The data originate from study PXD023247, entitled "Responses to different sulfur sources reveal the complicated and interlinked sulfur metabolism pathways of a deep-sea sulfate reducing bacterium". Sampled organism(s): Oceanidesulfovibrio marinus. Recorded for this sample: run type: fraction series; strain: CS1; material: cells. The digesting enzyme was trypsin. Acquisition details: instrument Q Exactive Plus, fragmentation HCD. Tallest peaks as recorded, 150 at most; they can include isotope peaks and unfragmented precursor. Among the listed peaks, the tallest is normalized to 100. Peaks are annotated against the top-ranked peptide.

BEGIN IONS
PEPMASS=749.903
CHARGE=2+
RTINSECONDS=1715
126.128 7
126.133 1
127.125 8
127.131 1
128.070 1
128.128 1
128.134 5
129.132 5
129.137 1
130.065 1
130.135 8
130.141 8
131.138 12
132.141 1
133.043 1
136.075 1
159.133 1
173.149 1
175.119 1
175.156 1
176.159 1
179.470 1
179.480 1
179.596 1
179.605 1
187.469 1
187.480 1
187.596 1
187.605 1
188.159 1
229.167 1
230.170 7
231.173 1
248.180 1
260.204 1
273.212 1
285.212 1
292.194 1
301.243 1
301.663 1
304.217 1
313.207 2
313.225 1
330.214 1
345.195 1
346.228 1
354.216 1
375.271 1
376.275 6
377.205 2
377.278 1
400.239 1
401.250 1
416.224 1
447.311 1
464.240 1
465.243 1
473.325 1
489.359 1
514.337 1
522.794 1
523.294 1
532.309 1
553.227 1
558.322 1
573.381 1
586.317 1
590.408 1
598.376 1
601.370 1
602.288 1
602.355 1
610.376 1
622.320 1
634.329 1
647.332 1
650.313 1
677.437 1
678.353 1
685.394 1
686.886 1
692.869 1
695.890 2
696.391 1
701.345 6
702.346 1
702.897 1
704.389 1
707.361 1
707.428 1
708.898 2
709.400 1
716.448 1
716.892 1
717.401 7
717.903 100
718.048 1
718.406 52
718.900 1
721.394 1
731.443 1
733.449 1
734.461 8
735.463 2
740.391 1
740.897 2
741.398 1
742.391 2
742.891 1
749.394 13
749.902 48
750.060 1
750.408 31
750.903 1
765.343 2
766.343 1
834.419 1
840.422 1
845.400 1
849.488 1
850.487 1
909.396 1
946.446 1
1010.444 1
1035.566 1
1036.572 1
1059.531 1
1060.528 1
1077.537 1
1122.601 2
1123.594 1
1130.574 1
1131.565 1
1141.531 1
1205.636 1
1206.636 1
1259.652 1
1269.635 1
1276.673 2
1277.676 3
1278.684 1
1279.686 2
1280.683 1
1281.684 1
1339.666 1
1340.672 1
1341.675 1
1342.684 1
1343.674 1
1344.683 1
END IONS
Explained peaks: 126.128 = reporter; 126.133 = reporter; 127.125 = reporter; 127.131 = reporter; 128.128 = reporter; 128.134 = reporter; 129.132 = reporter; 129.137 = reporter; 130.135 = reporter; 130.141 = reporter; 131.138 = reporter; 132.141 = reporter iso1; 230.170 = intact tag; 231.173 = intact tag iso1; 330.214 = y4-H2O++; 376.275 = y1; 377.205 = b1; 377.278 = y1 iso1; 400.239 = b2-CH4SO; 464.240 = b2; 465.243 = b2 iso1; 489.359 = y2; 573.381 = y3-NH3; 586.317 = b3-CH4SO; 590.408 = y3; 622.320 = a3; 650.313 = b3; 677.437 = y4; 701.345 = b4-CH4SO; 702.346 = b4-CH4SO iso1; 716.448 = y5-H2O; 717.903 = p-CH4SO++; 718.406 = p-CH4SO++ iso1; 734.461 = y5; 735.463 = y5 iso1; 740.897 = p-H2O++; 741.398 = p-H2O++ iso1; 749.902 = p++; 750.408 = p++ iso1; 750.903 = p++ iso2; 765.343 = b4; 766.343 = b4 iso1; 845.400 = b6-CH4SO; 849.488 = y6; 850.487 = y6 iso1; 909.396 = b6; 946.446 = b7-CH4SO; 1010.444 = b7; 1035.566 = y7; 1036.572 = y7 iso1; 1059.531 = b8-CH4SO; 1060.528 = b8-CH4SO iso1; 1122.601 = y8; 1123.594 = y8 iso1
Interpretation: [+229.1629]-M[+15.9949]SWDGSTLK[+229.1629]
Certainty: 0.99
Not ruled out: none found
Chemical formula: C60[13C]8H109N13[15N]2O20S | Matched intensity: 81% | Taxon: Oceanidesulfovibrio marinus | Observed mass: 1497.791 Da | Peptide ends: one end was not made by the enzyme | Stretches of unproven order: none